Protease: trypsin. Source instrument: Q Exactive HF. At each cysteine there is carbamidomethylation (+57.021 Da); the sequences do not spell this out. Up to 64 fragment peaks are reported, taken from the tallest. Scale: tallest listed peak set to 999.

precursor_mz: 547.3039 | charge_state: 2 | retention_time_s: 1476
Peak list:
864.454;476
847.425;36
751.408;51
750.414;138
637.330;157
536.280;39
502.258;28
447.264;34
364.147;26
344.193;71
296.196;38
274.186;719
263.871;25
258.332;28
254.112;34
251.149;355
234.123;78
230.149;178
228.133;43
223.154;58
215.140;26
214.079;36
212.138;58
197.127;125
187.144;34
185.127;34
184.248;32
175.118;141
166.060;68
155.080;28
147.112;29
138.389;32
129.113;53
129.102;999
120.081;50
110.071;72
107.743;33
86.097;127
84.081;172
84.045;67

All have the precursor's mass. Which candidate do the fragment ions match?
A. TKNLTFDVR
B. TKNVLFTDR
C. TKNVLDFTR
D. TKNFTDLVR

A
How many b and y ions match? 8 for A, 5 for B, 5 for C and 6 for D.

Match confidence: 0.99
Annotation: 274.186 y2+ | 864.454 y7+ | 230.149 b2+ | 84.081 imm K-NH3 | 637.330 y5+ | 175.118 y1+ | 750.414 y6+ | 86.097 imm L/I | 197.127 internal LT-H2O | 344.193 b3+ | 212.138 b2-H2O+ | 129.113 imm R | 120.081 imm F | 228.133 internal NL | 536.280 y4+ | 847.425 y7-NH3+ | 187.144 internal LT-CO | 364.147 internal TFD | 215.140 internal LT